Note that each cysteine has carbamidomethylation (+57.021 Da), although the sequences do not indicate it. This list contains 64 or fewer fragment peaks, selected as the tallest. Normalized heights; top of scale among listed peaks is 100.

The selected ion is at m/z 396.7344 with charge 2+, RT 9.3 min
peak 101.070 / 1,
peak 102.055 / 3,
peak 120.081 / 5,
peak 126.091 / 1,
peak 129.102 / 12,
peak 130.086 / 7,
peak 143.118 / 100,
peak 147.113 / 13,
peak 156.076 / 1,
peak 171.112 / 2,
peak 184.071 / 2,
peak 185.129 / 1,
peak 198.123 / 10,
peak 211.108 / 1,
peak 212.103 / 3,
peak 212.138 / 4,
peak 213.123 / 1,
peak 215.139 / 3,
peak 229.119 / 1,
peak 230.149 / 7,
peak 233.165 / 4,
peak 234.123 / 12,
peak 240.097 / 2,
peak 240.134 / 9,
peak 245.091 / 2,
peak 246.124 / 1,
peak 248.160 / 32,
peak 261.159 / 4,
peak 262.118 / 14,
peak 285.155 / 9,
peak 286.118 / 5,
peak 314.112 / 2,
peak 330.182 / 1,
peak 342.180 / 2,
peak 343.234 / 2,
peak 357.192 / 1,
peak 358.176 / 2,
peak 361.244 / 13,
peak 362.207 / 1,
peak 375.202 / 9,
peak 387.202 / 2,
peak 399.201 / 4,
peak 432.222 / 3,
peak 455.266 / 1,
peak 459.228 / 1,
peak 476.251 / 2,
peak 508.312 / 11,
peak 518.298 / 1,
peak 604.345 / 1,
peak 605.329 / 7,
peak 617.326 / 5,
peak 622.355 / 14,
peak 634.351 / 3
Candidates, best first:
* LGNFLTK - 0.98
Formula: C37H61N9O10
Explained intensity: 79%
Neutral mass: 791.454 Da
Order taken from the database: L1-G2
Assignments: 120.081 Imm-F, 129.102 y1-H2O+, 130.086 y1-NH3+, 143.118 a2+, 147.113 y1+, 171.112 b2+, 215.139 internal LT, 230.149 y2-H2O+, 233.165 internal FL-CO, 234.123 internal NF-CO, 248.160 y2+, 261.159 internal FL, 262.118 internal NF, 285.155 b3+, 343.234 y3-H2O+, 361.244 y3+, 362.207 internal FLT, 375.202 internal NFL, 432.222 b4+, 476.251 internal NFLT, 508.312 y4+, 604.345 y5-H2O+, 605.329 y5-NH3+, 622.355 y5+

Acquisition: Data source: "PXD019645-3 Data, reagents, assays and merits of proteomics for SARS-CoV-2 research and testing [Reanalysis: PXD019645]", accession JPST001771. The study provides deep proteomes of cell line models used in SARS-CoV-2 research (Calu-3, Caco-2, ACE2-transfected A549, Vero E6) and follows proteome changes upon SARS-CoV-2 infection of Vero E6 cells. It also builds spectral libraries for DIA and PRM assays of viral proteins. Experimental condition: material: cells. The enzyme used for digestion was trypsin. Analysis was carried out on Orbitrap Fusion Lumos.